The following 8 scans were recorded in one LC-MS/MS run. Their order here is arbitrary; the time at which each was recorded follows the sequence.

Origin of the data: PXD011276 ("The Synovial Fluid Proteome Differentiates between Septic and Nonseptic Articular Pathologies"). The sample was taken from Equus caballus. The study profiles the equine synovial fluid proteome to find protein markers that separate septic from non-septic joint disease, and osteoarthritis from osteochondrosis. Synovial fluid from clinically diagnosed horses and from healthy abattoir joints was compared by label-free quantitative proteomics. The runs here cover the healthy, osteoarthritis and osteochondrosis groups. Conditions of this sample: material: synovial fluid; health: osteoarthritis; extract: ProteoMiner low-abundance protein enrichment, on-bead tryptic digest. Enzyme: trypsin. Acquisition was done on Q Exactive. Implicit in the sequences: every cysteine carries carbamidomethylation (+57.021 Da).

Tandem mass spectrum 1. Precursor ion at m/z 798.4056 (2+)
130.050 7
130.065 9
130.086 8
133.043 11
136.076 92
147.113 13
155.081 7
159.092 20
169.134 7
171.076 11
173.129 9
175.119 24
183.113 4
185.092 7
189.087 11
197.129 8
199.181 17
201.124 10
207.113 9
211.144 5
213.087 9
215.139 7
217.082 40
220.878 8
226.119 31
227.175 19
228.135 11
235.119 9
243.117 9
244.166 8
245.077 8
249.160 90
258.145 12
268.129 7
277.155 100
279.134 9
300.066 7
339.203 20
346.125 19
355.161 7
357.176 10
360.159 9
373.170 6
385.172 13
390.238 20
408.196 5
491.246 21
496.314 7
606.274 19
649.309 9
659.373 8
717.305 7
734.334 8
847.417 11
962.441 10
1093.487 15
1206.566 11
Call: YLLLMDLQDTNEK
Probability: 99%
Peak assignments: 277.16 [b2] | 136.08 [Y immonium] | 249.16 [a2] | 217.08 [int. DT] | 491.25 [y4] | 390.24 [b3] | 227.18 [int. LL] | 606.27 [y5] | 199.18 [int. LL-CO] | 1093.49 [y9] | 147.11 [y1] | 258.15 [y2-H2O] | 1206.57 [y10] | 189.09 [int. DT-CO] | 847.42 [y7] | 357.18 [int. DLQ] | 962.44 [y8] | 360.16 [int. LMD] | 130.09 [y1-NH3] | 734.33 [y6] | 717.31 [y6-NH3] | 373.17 [y3-NH3]
Recorded at 55.9 min

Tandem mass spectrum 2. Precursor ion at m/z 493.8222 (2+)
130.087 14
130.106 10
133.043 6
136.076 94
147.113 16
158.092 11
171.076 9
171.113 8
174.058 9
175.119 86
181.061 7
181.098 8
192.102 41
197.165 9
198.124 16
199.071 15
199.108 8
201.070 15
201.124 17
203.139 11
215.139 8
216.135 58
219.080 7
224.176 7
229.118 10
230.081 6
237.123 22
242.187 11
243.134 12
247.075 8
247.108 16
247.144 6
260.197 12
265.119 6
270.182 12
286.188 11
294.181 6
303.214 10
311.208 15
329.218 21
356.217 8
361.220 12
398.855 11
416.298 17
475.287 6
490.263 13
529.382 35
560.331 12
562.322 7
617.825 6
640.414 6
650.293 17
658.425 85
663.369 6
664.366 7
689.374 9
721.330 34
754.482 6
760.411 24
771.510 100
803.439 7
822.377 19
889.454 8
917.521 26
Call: SKIEILKR
Probability: 99%
Peak assignments: 771.51 [y6] | 175.12 [y1] | 658.43 [y5] | 216.14 [b2] | 529.38 [y4] | 329.22 [b3] | 416.30 [y3] | 198.12 [b2-H2O] | 311.21 [b3-H2O] | 243.13 [int. IE] | 158.09 [y1-NH3] | 242.19 [int. KI] | 286.19 [y2-NH3] | 303.21 [y2] | 199.11 [b2-NH3] | 356.22 [int. IEI] | 215.14 [int. IE-CO] | 640.41 [y5-H2O] | 754.48 [y6-NH3]
Further peaks fit a co-eluting peptide: YTACESVR (2+, m/z 493.22): 265.12 [b2] | 361.22 [y3] | 490.26 [y4] | 650.29 [y5] | 721.33 [y6] | 822.38 [y7]
Recorded at 19.4 min

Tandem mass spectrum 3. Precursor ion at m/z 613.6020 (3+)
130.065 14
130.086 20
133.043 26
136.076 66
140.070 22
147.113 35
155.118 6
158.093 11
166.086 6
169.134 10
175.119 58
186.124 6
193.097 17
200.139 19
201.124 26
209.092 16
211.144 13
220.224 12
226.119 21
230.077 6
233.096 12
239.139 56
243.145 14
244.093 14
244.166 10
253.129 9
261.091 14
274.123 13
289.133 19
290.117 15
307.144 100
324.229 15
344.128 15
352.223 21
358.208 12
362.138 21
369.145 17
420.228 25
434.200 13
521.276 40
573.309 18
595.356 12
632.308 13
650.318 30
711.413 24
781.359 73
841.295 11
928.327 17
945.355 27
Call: NKNEDDNDIMETLCK
Probability: 99%
Peak assignments: 307.14 [y2] | 781.36 [y6] | 521.28 [y4] | 147.11 [y1] | 650.32 [y5] | 945.36 [b8] | 133.04 [C(cam) immonium] | 420.23 [y3] | 362.14 [int. MET] | 226.12 [b2-NH3] | 130.09 [y1-NH3] | 289.13 [y2-H2O] | 928.33 [b8-NH3] | 344.13 [int. MET-H2O] | 290.12 [y2-NH3] | 243.15 [b2] | 632.31 [y5-H2O]
Recorded at 35.1 min

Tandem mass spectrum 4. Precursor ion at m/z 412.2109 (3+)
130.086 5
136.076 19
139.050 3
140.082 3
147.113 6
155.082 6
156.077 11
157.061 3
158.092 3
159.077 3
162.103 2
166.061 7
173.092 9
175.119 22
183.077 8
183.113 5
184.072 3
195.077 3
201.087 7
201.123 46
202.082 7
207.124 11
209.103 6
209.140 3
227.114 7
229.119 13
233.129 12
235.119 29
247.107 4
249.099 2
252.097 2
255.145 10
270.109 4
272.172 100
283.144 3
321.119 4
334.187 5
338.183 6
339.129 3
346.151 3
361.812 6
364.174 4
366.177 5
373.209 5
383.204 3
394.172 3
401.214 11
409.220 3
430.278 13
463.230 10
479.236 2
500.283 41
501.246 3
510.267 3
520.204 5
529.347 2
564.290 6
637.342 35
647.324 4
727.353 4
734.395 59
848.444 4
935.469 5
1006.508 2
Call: VEASNPHVEPR
Probability: 99%
Peak assignments: 272.17 [y2] | 734.40 [y6] | 201.12 [a2] | 500.28 [y4] | 637.34 [y5] | 235.12 [int. PH] | 175.12 [y1] | 229.12 [b2] | 401.21 [y3] | 207.12 [int. PH-CO] | 463.23 [int. PHVE] | 255.15 [y2-NH3] | 173.09 [int. EA-CO] | 183.08 [int. EA-H2O] | 202.08 [int. SN] | 201.09 [int. EA] | 366.18 [int. HVE] | 334.19 [int. PHV] | 935.47 [y8] | 848.44 [y7] | 159.08 [int. AS] | 383.20 [y3-H2O] | 158.09 [y1-NH3] | 184.07 [int. SN-H2O] | 1006.51 [y9]
Recorded at 16.6 min

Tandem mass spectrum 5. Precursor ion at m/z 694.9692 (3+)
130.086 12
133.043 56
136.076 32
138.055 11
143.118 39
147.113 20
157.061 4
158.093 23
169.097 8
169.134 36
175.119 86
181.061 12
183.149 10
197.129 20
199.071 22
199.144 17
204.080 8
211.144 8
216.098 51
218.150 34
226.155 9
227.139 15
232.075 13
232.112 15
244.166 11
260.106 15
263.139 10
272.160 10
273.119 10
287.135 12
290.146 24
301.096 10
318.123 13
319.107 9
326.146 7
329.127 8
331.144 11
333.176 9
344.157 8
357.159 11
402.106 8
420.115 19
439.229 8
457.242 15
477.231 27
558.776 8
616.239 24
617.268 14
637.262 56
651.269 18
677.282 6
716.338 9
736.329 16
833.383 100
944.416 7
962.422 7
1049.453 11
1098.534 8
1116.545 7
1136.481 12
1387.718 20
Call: SQAGLCVCASSEPVCGSDAK
Probability: 99%
Peak assignments: 833.38 [y8] | 133.04 [C(cam) immonium] | 637.26 [y6] | 216.10 [b2] | 169.13 [int. PV-CO] | 218.15 [y2] | 477.23 [y5] | 616.24 [int. PVCGSD] | 199.07 [b2-NH3] | 147.11 [y1] | 197.13 [int. PV] | 736.33 [y7] | 260.11 [int. CV] | 457.24 [b5] | 232.11 [int. CV-CO] | 617.27 [b6] | 232.08 [int. CA] | 1136.48 [y11] | 287.14 [b3] | 130.09 [y1-NH3] | 331.14 [int. GLC] | 1049.45 [y10] | 357.16 [int. PVC] | 301.10 [int. CAS-H2O] | 319.11 [int. CAS] | 333.18 [y3] | 716.34 [b7] | 439.23 [b5-H2O] | 204.08 [int. CA-CO] | 344.16 [b4] | 944.42 [y9-H2O] | 326.15 [b4-H2O] | 962.42 [y9]
Recorded at 32.0 min

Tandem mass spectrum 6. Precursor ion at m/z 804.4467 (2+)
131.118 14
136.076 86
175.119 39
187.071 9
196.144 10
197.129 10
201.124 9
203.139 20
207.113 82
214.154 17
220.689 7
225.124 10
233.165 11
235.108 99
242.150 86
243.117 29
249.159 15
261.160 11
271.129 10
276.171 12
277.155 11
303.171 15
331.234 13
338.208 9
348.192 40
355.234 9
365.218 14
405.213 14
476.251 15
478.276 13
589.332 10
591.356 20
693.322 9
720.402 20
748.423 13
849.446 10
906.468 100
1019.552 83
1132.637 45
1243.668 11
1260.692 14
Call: AYLQILGEELGFVR
Probability: 99%
Peak assignments: 906.47 [y8] | 235.11 [b2] | 242.15 [int. LQ] | 136.08 [Y immonium] | 1019.55 [y9] | 207.11 [a2] | 1132.64 [y10] | 348.19 [b3] | 175.12 [y1] | 720.40 [y6] | 591.36 [y5] | 214.15 [int. LQ-CO] | 249.16 [int. YL-CO] | 476.25 [b4] | 1260.69 [y11] | 405.21 [int. YLQ] | 478.28 [y4] | 277.16 [int. YL] | 1243.67 [y11-NH3] | 589.33 [b5] | 849.45 [y7] | 187.07 [int. GE] | 355.23 [int. LQI]
Recorded at 67.8 min

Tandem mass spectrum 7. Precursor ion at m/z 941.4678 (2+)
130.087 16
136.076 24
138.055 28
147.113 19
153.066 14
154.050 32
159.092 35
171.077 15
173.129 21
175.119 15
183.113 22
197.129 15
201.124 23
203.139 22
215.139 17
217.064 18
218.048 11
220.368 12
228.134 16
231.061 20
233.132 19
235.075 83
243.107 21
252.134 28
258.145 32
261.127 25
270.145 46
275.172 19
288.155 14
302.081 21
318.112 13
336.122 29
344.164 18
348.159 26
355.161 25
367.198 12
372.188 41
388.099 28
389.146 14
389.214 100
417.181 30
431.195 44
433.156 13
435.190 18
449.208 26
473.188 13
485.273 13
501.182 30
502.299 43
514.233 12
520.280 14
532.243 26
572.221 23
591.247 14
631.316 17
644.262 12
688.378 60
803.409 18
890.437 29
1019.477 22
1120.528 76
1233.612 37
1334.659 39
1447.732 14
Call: VTSM(+15.99)LTITESDWLNQK
Probability: 99%
Peak assignments: 389.21 [y3] | 235.08 [int. SM(+15.99)] | 1120.53 [y9] | 688.38 [y5] | 270.15 [b3-H2O] | 502.30 [y4] | 372.19 [y3-NH3] | 1334.66 [y11] | 1233.61 [y10] | 159.09 [W immonium] | 258.15 [y2-NH3] | 417.18 [b4-H2O] | 336.12 [int. TSM(+15.99)] | 890.44 [y7] | 449.21 [int. TSM(+15.99)L] | 348.16 [int. SM(+15.99)L] | 261.13 [int. M(+15.99)L] | 201.12 [b2] | 1019.48 [y8] | 183.11 [b2-H2O] | 243.11 [int. NQ] | 173.13 [a2] | 275.17 [y2] | 233.13 [int. M(+15.99)L-CO] | 147.11 [y1] | 803.41 [y6] | 435.19 [b4] | 217.06 [int. SM(+15.99)-H2O] | 215.14 [int. LT] | 631.32 [b6-H2O] | 130.09 [y1-NH3] | 228.13 [int. LN] | 197.13 [int. LT-H2O] | 389.15 [int. SDW] | 288.16 [b3] | 1447.73 [y12] | 318.11 [int. TSM(+15.99)-H2O] | 433.16 [int. TESD] | 485.27 [y4-NH3]
Recorded at 52.3 min

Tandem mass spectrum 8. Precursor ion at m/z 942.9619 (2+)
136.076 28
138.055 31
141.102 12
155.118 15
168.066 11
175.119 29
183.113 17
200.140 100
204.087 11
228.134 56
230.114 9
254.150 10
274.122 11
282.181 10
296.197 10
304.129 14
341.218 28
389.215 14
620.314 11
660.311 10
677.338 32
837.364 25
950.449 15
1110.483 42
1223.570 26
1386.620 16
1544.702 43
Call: NLIGTYICICGPGYQR
Probability: 99%
Peak assignments: 200.14 [a2] | 228.13 [b2] | 1544.70 [y13] | 1110.48 [y9] | 677.34 [y6] | 175.12 [y1] | 341.22 [b3] | 136.08 [Y immonium] | 1223.57 [y10] | 837.36 [y7] | 1386.62 [y11] | 950.45 [y8] | 620.31 [y5] | 274.12 [int. IC] | 660.31 [y6-NH3]
Recorded at 53.1 min